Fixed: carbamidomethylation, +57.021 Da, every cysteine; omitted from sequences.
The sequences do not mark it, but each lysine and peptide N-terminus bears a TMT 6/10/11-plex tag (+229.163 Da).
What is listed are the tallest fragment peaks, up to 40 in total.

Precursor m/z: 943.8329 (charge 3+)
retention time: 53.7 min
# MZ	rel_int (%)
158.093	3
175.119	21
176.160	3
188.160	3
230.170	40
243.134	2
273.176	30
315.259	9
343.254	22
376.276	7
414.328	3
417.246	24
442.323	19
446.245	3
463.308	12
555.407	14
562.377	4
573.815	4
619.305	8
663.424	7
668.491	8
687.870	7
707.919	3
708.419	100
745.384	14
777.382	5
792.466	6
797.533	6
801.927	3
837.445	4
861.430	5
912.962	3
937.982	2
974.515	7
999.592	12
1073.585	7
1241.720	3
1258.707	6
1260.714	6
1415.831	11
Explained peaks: 376.28 y1 | 463.31 y2 | 562.38 y3 | 663.42 y4 | 792.47 y5 | 446.25 b2 | 777.38 b9(2+) | 912.96 b12(2+) | 273.18 y3-17(2+) | 573.82 y9-17(2+) | 687.87 y11-17(2+) | 745.38 y12-17(2+) | 801.93 y13-17(2+) | 230.17 whole tag
Likeliest peptide: SEMKM[Oxidation]EIDDLASNVETVSK
Reliability: 50%
Other possibilities: SEM[Oxidation]KMEIDDLASNVETVSK [40%]
The peaks do not settle the modification site.
Protein: Myosin-2 (Myh2, G3UW82); Species: Mus musculus; Measured neutral mass: 2828.477 Da

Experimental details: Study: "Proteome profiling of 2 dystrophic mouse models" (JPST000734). Source species: Mus musculus. Sample conditions: strain: C57BL/6 background; material: tibialis anterior muscle; health: mixed: healthy and Duchenne muscular dystrophy models; time: 16 weeks of age; multiplexed genotypes: wild type, mdx, mdx52 (3 mice each); fraction: IEF fraction 29. The enzyme used for digestion was trypsin. Spectra were recorded on Q Exactive using HCD fragmentation.